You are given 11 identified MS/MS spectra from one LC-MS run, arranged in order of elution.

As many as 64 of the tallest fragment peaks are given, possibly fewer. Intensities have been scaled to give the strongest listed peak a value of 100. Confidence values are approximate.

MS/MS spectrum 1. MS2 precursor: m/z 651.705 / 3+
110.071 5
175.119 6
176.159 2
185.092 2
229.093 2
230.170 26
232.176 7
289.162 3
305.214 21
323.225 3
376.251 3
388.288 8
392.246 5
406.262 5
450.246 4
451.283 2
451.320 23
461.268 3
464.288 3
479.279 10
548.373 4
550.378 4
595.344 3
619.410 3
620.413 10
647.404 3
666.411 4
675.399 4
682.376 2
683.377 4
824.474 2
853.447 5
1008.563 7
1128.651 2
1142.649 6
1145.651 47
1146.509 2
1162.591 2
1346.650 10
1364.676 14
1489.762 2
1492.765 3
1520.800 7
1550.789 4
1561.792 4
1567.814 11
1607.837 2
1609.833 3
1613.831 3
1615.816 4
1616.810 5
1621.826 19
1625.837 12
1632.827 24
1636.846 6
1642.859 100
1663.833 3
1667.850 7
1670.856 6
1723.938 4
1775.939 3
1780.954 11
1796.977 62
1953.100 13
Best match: (+304.21)-SSPVNRPSSATNK(+304.21)
Probability: 90%
Other candidates: none found
Mods: a TMTpro tag on the N-terminus and a TMTpro tag on K13; Backbone bonds with an ion: 7 of 12; Protein: E1A-binding protein p400 (Ep400, Q8CHI8); Location: 720-732
Matched peaks: 451.320 is y1; 666.411 is y3; 824.474 is y5; 1008.563 is y7; 392.246 is b1; 479.279 is b2; 675.399 is b4; 461.268 is b2-H2O; 451.283 is a2; 647.404 is a4; 1953.100 is parent; 305.214 is cleaved tag

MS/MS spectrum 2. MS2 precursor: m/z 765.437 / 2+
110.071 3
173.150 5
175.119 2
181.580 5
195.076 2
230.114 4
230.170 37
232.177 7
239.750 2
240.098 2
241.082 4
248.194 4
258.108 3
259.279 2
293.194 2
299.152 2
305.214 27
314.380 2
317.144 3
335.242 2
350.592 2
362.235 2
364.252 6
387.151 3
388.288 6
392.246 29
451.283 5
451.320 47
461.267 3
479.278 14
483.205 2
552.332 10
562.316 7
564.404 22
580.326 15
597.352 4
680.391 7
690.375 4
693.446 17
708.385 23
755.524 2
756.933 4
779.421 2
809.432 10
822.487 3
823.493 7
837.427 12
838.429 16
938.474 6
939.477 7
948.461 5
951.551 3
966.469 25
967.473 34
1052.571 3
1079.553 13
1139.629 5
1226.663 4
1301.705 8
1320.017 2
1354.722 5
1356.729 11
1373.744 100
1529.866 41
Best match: (+304.21)-SSTQEEIK(+304.21)
Probability: 99%
Other candidates: none found
Mods: a TMTpro tag on the N-terminus and a TMTpro tag on K8; Backbone bonds with an ion: 7 of 7; Protein: Cofilin-2 (Cfl2, P45591); Location: 23-30
Matched peaks: 451.320 is y1; 564.404 is y2; 693.446 is y3; 822.487 is y4; 392.246 is b1; 479.278 is b2; 580.326 is b3; 708.385 is b4; 837.427 is b5; 966.469 is b6; 1079.553 is b7; 461.267 is b2-H2O; 562.316 is b3-H2O; 690.375 is b4-H2O; 948.461 is b6-H2O; 364.252 is a1; 451.283 is a2; 552.332 is a3; 680.391 is a4; 809.432 is a5; 938.474 is a6; 1529.866 is parent; 317.144 is internal STQ; 387.151 is internal QEE; 305.214 is cleaved tag; 939.477 is a6+i

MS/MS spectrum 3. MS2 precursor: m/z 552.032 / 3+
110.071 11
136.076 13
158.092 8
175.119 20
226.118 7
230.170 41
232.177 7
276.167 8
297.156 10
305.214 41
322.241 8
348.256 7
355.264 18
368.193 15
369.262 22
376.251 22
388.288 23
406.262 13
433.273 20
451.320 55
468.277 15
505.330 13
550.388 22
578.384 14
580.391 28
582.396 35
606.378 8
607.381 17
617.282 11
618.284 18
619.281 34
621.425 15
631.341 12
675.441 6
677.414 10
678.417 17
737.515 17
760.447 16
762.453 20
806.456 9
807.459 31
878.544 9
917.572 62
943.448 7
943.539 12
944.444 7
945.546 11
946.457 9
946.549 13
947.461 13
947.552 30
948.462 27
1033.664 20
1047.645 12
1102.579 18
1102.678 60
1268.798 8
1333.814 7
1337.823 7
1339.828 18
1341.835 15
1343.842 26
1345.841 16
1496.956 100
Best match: (+304.21)-K(+304.21)PAQAVK(+304.21)
Probability: 85%
Other candidates: none found
Mods: a TMTpro tag on the N-terminus, a TMTpro tag on K1 and a TMTpro tag on K7; Backbone bonds with an ion: 4 of 6; Protein: Protein transport protein Sec16A (Sec16a, E9QAT4); Location: 2110-2116
Matched peaks: 451.320 is y1; 550.388 is y2; 621.425 is y3; 917.572 is y6; 737.515 is b1; 369.262 is b1^2; 1033.664 is b4; 305.214 is cleaved tag

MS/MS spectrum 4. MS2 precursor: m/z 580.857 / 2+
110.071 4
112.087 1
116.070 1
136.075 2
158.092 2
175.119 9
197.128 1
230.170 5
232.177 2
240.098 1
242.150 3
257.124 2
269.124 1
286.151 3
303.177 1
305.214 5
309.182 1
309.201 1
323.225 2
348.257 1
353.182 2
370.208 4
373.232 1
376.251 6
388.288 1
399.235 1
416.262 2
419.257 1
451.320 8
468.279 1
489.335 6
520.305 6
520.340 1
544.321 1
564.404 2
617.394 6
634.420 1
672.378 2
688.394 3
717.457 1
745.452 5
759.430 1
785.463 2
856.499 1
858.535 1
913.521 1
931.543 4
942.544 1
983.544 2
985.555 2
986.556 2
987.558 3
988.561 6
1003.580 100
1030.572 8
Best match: (+304.21)-ALQQLQR
Probability: 99%
Other candidates: none found
Mods: a TMTpro tag on the N-terminus; Backbone bonds with an ion: 6 of 6; Protein: Glutathione peroxidase 7 (Gpx7, Q99LJ6); Location: 65-71
Matched peaks: 175.119 is y1; 303.177 is y2; 416.262 is y3; 544.321 is y4; 672.378 is y5; 785.463 is y6; 376.251 is b1; 489.335 is b2; 617.394 is b3; 745.452 is b4; 858.535 is b5; 158.092 is y1-NH3; 286.151 is y2-NH3; 399.235 is y3-NH3; 348.257 is a1; 717.457 is a4; 370.208 is internal LQQ; 112.087 is imm. R-NH3; 305.214 is cleaved tag

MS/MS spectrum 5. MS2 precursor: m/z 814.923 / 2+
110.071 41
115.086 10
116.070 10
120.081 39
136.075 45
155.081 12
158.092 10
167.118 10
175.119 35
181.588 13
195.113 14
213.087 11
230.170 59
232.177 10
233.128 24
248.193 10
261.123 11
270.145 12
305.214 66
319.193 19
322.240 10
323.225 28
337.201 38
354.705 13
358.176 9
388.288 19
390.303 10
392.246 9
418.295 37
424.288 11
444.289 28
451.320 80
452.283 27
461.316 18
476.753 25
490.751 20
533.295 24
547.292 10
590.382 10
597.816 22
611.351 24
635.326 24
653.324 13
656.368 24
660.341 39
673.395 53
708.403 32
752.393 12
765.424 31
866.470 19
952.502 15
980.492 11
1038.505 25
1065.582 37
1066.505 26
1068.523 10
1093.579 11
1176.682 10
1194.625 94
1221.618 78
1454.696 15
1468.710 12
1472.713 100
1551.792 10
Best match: (+304.21)-STC(+57.02)VLEAFGNAR
Probability: 90%
Other candidates: none found
Mods: a TMTpro tag on the N-terminus and carbamidomethylation on C3; Backbone bonds with an ion: 5 of 11; Protein: Unconventional myosin-Ig (Myo1g, Q5SUA5); Location: 147-158
Matched peaks: 175.119 is y1; 635.326 is y6; 392.246 is b1; 653.324 is b3; 752.393 is b4; 158.092 is y1-NH3; 1194.625 is b8-H2O; 120.081 is imm. F; 305.214 is cleaved tag

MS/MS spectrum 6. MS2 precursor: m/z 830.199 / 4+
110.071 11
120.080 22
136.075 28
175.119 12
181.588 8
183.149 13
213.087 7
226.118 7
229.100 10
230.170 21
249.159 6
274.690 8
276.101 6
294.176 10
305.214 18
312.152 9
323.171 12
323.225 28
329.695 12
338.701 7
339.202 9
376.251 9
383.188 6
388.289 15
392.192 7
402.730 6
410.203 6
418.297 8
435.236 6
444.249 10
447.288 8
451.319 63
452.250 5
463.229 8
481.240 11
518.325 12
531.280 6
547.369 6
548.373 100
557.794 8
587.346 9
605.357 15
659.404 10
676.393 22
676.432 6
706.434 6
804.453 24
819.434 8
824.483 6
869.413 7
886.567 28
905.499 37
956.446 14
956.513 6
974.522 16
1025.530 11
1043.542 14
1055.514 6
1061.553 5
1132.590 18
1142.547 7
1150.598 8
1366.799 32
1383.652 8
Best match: (+304.21)-AAASAQTSSAVETLPMMPPQSAPIQPK(+304.21)
Probability: 99%
Other candidates: none found
Mods: a TMTpro tag on the N-terminus and a TMTpro tag on K27; Backbone bonds with an ion: 13 of 26; Protein: Treacle protein (Tcof1, O08784); Location: 937-963
Matched peaks: 451.319 is y1; 548.373 is y2; 274.690 is y2^2; 676.432 is y3; 886.567 is y5; 1366.799 is y10; 376.251 is b1; 447.288 is b2; 518.325 is b3; 605.357 is b4; 676.393 is b5; 804.453 is b6; 905.499 is b7; 1150.598 is b10; 659.404 is y3-NH3; 587.346 is b4-H2O; 974.522 is b8-H2O; 1061.553 is b9-H2O; 1132.590 is b10-H2O; 226.118 is internal PQ; 229.100 is internal PM; 323.171 is internal PPQ; 339.202 is internal PIQ; 410.203 is internal PPQS; 481.240 is internal PPQSA; 305.214 is cleaved tag

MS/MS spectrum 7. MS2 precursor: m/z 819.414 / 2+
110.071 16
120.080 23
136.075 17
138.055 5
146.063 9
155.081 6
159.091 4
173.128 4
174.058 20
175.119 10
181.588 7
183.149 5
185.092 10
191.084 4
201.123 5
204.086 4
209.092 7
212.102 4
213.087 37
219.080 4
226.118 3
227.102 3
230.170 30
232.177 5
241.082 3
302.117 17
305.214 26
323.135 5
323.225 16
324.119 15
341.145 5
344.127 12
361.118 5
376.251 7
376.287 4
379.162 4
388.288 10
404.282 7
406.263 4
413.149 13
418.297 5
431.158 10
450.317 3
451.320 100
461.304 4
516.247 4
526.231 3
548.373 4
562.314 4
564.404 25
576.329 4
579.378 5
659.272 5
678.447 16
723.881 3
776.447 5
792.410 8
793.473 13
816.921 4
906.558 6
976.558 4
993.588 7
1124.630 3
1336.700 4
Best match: (+42.01)-MQPDMSLDNIK(+304.21)
Probability: 99%
Other candidates: none found
Mods: acetylation on the N-terminus and a TMTpro tag on K11; Backbone bonds with an ion: 9 of 10; Protein: Receptor-interacting serine/threonine-protein kinase 1 (Ripk1, Q60855); Location: 1-11
Matched peaks: 451.320 is y1; 564.404 is y2; 678.447 is y3; 793.473 is y4; 906.558 is y5; 993.588 is y6; 1124.630 is y7; 1336.700 is y9; 174.058 is b1; 302.117 is b2; 776.447 is y4-NH3; 976.558 is y6-NH3; 723.881 is y10-H2O^2; 146.063 is a1; 341.145 is internal QPD; 344.127 is internal PDM; 431.158 is internal PDMS; 659.272 is internal PDMSLD; 305.214 is cleaved tag

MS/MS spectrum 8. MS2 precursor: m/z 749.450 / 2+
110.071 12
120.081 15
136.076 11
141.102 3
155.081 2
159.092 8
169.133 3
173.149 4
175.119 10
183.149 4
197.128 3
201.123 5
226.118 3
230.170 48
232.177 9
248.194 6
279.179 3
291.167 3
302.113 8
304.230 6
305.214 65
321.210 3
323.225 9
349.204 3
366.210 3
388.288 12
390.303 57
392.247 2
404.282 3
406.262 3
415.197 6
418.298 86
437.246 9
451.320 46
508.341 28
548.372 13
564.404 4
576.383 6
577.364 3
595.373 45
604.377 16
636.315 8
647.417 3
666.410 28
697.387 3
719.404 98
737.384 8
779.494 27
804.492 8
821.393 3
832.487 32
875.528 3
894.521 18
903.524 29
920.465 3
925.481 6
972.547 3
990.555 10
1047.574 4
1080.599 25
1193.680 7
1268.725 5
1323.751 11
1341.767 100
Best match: (+304.21)-IWDLASGK(+304.21)
Probability: 99%
Other candidates: none found
Mods: a TMTpro tag on the N-terminus and a TMTpro tag on K8; Backbone bonds with an ion: 7 of 7; Protein: Pleiotropic regulator 1 (Plrg1, Q922V4); Location: 229-236
Matched peaks: 451.320 is y1; 508.341 is y2; 595.373 is y3; 666.410 is y4; 779.494 is y5; 894.521 is y6; 1080.599 is y7; 418.298 is b1; 604.377 is b2; 719.404 is b3; 832.487 is b4; 903.524 is b5; 990.555 is b6; 1047.574 is b7; 577.364 is y3-H2O; 972.547 is b6-H2O; 390.303 is a1; 576.383 is a2; 804.492 is a4; 875.528 is a5; 302.113 is internal WD; 415.197 is internal WDL; 159.092 is imm. W; 305.214 is cleaved tag

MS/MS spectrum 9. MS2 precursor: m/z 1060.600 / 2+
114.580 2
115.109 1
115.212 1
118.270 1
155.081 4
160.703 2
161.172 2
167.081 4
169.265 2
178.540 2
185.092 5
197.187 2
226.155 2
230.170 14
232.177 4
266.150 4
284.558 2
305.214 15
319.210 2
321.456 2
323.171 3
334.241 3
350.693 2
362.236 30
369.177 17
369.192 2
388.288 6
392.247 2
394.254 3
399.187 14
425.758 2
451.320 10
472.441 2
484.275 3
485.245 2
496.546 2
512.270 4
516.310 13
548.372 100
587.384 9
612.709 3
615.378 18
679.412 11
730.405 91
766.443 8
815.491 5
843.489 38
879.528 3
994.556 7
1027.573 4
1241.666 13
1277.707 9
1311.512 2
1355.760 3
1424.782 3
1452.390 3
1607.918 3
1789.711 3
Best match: (+304.21)-GPGVDLPSVDLSMPK(+304.21)
Probability: 99%
Other candidates: none found
Mods: a TMTpro tag on the N-terminus and a TMTpro tag on K15; Backbone bonds with an ion: 12 of 14; Protein: AHNAK nucleoprotein (Ahnak, E9Q616); Location: 5062-5076
Matched peaks: 451.320 is y1; 548.372 is y2; 679.412 is y3; 766.443 is y4; 879.528 is y5; 994.556 is y6; 1277.707 is y9; 362.236 is b1; 516.310 is b3; 615.378 is b4; 730.405 is b5; 843.489 is b6; 1027.573 is b8; 1241.666 is b10; 334.241 is a1; 587.384 is a4; 815.491 is a6; 155.081 is internal PG; 167.081 is internal PS-H2O; 185.092 is internal PS; 369.177 is internal PGVD; 399.187 is internal PSVD; 512.270 is internal PSVDL; 305.214 is cleaved tag

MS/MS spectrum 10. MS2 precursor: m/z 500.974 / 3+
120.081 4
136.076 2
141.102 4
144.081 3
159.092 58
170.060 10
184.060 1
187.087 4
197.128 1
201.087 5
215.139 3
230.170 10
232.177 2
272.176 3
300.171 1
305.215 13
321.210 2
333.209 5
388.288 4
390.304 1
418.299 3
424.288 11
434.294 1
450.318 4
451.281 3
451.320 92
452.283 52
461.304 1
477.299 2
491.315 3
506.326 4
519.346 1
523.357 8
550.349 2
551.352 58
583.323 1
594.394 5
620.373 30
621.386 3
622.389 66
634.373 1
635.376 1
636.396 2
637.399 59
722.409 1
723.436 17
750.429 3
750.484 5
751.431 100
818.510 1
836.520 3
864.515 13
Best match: (+304.21)-FVAELWK(+304.21)
Probability: 99%
Other candidates: none found
Mods: a TMTpro tag on the N-terminus and a TMTpro tag on K7; Backbone bonds with an ion: 6 of 6; Protein: Myosin-10 (Myh10, Q61879); Location: 614-620
Matched peaks: 451.320 is y1; 637.399 is y2; 750.484 is y3; 452.283 is b1; 551.352 is b2; 622.389 is b3; 751.431 is b4; 864.515 is b5; 434.294 is y1-NH3; 620.373 is y2-NH3; 424.288 is a1; 523.357 is a2; 594.394 is a3; 723.436 is a4; 836.520 is a5; 201.087 is internal AE; 272.176 is internal LW-CO; 300.171 is internal LW; 120.081 is imm. F; 159.092 is imm. W; 305.215 is cleaved tag

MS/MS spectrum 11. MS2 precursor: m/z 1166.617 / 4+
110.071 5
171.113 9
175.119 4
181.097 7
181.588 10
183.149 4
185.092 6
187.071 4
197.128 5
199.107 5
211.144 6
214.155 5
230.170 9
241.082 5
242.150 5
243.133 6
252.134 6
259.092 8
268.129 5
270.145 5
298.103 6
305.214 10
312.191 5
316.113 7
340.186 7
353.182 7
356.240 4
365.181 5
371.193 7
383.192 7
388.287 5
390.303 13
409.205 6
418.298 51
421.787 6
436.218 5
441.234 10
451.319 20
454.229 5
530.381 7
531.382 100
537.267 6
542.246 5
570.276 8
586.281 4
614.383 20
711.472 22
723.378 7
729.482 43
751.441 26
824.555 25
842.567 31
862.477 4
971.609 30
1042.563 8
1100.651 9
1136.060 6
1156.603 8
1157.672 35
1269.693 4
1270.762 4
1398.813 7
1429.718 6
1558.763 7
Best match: (+304.21)-IIPTLEEGLQLPSPTATSQLPLESDAVEC(+57.02)LNYQHYK(+304.21)
Probability: 90%
Other candidates: none found
Mods: a TMTpro tag on the N-terminus, carbamidomethylation on C29 and a TMTpro tag on K36; Backbone bonds with an ion: 17 of 35; Protein: Heterogeneous nuclear ribonucleoprotein K (Hnrnpk, P61979); Location: 104-139
Matched peaks: 451.319 is y1; 614.383 is y2; 751.441 is y3; 1042.563 is y5; 1156.603 is y6; 1269.693 is y7; 1429.718 is y8; 1558.763 is y9; 418.298 is b1; 531.382 is b2; 729.482 is b4; 842.567 is b5; 971.609 is b6; 1100.651 is b7; 1157.672 is b8; 1270.762 is b9; 1398.813 is b10; 862.477 is y4-NH3; 711.472 is b4-H2O; 824.555 is b5-H2O; 390.303 is a1; 171.113 is internal GL; 181.097 is internal PT-H2O; 183.149 is internal IP-CO; 185.092 is internal PS; 187.071 is internal EG; 199.107 is internal PT; 211.144 is internal IP; 214.155 is internal LQ-CO; 241.082 is internal EE-H2O; 242.150 is internal LQ; 243.133 is internal LE; 252.134 is internal PTA-H2O; 259.092 is internal EE; 270.145 is internal PTA; 298.103 is internal EEG-H2O; 312.191 is internal IPT; 316.113 is internal EEG; 340.186 is internal PLE; 371.193 is internal PTAT; 383.192 is internal PSPT; 441.234 is internal PTLE; 454.229 is internal PSPTA; 542.246 is internal PLESD; 570.276 is internal PTLEE; 586.281 is internal PTATSQ; 110.071 is imm. H; 305.214 is cleaved tag

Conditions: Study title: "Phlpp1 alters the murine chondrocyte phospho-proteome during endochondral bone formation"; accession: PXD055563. organism=Mus musculus. Recorded for this sample: material: chondrocytes; extract: total protein (unenriched); fraction: 07. Protease for the digest: trypsin. Run on Orbitrap Fusion Lumos.